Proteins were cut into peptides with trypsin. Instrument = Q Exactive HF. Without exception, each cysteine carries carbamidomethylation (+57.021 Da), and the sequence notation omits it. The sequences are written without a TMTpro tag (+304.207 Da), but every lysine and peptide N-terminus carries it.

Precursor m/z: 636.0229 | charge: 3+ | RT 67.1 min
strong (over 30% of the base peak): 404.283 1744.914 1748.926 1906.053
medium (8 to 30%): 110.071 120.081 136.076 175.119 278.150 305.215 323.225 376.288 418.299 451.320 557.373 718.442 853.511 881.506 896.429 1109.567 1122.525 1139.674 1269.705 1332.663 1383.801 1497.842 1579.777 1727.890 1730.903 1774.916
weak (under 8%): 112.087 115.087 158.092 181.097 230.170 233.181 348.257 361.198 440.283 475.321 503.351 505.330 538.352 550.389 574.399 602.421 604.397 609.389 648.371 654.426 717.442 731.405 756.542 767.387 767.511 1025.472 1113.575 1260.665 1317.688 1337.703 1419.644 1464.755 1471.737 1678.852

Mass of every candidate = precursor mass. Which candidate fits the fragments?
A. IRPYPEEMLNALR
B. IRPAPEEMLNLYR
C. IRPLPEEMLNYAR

Candidate C, IRPLPEEMLNYAR. Matched b and y ions per candidate: 4 for A, 4 for B and 11 for C.

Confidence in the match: 99%
Peak labels: 175.119: y1 +R | 767.387: y6 | 896.429: y7 +E | 1025.472: y8 +E | 1122.525: y9 +P | 1332.663: y11 +PL | 418.299: b1 +I | 574.399: b2 +R | 1139.674: b7 | 1383.801: b9 +ML | 1497.842: b10 +N | 158.092: y1-NH3 | 1471.737: y12-NH3 | 557.373: b2-NH3 | 654.426: b3-NH3 | 767.511: b4-NH3 | 1906.053: p | 112.087: imm. R-NH3 | 136.076: imm. Y | 305.215: whole tag